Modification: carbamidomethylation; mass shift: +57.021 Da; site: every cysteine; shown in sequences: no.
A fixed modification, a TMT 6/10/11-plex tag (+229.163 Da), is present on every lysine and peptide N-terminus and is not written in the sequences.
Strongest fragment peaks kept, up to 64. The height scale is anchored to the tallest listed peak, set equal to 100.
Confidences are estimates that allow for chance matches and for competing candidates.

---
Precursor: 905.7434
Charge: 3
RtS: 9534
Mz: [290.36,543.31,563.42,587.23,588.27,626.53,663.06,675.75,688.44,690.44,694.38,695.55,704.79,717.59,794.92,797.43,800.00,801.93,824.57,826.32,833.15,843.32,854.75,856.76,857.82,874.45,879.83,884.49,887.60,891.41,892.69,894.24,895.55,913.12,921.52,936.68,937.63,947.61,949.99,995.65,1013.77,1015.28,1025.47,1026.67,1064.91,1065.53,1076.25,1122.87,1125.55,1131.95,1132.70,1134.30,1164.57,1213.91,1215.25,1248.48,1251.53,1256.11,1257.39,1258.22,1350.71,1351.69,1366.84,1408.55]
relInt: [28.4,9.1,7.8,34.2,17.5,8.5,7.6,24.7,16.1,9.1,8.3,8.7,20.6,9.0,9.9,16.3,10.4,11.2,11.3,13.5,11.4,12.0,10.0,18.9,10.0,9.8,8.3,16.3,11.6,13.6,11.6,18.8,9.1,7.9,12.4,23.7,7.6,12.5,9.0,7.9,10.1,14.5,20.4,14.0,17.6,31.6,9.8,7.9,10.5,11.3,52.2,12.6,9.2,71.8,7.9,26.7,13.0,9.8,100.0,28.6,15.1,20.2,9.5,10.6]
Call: YDDADTDPEVGWGLEEQLYSPS (confidence 0.90)
Modified residues: only the fixed ones
Molecular formula: C117[13C]4H172N25[15N]O45
Monoisotopic mass: 2714.2074 Da
Precursor error: +0.3 ppm
Share of listed intensity explained: 35%
Protein: DUF214 family protein (PAPYR_256, A0ABQ8UV89)
Position in protein: 904-925
Organism: Paratrimastix pyriformis
Termini: one end was not made by the enzyme
Assigned peaks: 290.36 = y3; 694.38 = y6 or b4; 695.55 = b11-H2O²⁺; 704.79 = b11²⁺; 797.43 = b12²⁺; 826.32 = b13²⁺; 1025.47 = b7; 1026.67 = b7 iso1; 1065.53 = y9; 1131.95 = b18²⁺; 1213.91 = b19²⁺; 1251.53 = b9; 1257.39 = b20²⁺; 1350.71 = b10

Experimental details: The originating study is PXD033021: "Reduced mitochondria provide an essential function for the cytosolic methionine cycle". The material is from Paratrimastix pyriformis. Sample details: material: cells; tmt channels: differential centrifugation subcellular fractions (LOPIT). Protease for the digest: trypsin. Mass spectrometer: Orbitrap Fusion. Fragmentation method: CID. MS2 resolution: low (0.5 m/z tolerance).